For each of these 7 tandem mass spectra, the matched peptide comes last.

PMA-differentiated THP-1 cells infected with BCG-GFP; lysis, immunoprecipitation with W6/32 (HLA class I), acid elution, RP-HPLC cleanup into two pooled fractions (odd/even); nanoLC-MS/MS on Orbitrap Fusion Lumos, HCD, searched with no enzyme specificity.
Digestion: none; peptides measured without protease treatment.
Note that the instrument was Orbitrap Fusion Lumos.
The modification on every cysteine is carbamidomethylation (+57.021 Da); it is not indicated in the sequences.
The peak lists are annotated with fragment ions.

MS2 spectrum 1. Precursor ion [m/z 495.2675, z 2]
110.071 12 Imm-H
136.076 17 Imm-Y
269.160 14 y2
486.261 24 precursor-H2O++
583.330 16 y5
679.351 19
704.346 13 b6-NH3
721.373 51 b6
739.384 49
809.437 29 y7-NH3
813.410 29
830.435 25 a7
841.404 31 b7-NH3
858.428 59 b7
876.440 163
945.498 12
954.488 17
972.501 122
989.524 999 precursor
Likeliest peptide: YSRTGRHL
Reliability: 0.90

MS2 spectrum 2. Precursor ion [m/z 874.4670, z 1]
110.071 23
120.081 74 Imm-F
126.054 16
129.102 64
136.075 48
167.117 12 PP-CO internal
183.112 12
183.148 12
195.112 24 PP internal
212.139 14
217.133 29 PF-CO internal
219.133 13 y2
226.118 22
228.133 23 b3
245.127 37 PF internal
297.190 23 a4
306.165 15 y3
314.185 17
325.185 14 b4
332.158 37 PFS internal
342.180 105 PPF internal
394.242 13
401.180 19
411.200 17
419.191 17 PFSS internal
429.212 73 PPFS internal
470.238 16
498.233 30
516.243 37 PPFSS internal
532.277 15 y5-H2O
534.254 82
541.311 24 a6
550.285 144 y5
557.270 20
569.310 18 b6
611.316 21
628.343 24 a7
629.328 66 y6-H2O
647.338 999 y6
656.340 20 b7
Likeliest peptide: AGVPPFSSL
Reliability: 0.99

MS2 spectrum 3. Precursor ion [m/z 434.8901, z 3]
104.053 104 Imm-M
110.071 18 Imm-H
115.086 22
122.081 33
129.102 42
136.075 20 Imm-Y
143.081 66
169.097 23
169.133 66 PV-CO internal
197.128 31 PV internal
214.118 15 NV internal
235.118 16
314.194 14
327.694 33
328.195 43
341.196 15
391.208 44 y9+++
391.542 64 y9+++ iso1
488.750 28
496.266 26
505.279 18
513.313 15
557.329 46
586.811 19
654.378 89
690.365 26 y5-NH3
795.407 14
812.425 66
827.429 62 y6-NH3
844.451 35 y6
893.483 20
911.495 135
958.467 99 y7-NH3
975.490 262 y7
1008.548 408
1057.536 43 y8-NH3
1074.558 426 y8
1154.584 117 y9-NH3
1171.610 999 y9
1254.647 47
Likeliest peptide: MPVMHRNVRY
Reliability: 0.90

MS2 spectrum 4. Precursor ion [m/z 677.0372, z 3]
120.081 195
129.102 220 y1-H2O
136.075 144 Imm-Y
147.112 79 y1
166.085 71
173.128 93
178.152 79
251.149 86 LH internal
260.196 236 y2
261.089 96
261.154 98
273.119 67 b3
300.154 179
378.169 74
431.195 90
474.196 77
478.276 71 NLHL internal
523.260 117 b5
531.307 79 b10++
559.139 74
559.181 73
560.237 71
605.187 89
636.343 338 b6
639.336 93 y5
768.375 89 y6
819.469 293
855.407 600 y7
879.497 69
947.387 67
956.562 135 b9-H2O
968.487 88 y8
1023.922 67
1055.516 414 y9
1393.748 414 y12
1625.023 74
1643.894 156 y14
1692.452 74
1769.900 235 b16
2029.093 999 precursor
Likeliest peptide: SANLHLPKLSISETYDLK
Reliability: 0.99

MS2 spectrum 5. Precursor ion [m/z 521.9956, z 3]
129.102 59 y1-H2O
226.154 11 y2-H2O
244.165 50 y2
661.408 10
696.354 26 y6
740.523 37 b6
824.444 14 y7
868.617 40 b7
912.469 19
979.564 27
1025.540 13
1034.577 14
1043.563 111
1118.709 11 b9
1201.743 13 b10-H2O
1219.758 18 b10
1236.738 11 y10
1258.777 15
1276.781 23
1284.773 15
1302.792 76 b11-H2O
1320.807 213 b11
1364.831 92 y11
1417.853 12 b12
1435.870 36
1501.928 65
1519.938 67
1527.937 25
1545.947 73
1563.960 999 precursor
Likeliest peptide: AKKRKKKSYTTPK
Reliability: 0.99

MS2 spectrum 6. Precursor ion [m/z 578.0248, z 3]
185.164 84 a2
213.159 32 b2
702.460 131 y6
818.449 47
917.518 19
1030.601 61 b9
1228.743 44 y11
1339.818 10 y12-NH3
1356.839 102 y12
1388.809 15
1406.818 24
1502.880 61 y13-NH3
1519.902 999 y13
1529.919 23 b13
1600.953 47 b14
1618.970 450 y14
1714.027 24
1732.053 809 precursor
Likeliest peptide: IVYKIRAADKRSKAL
Reliability: 0.99

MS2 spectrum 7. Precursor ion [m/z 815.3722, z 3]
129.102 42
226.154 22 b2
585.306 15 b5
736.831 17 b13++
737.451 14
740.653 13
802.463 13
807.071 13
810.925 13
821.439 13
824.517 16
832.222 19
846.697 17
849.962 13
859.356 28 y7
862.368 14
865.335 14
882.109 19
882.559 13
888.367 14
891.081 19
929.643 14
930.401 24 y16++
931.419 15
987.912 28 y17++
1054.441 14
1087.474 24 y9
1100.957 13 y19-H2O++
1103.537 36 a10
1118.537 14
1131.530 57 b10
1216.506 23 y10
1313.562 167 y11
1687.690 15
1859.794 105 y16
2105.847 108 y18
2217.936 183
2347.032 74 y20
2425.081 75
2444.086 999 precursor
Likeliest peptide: PKLMDHGQSHPEDIDMYSTRS
Reliability: 0.99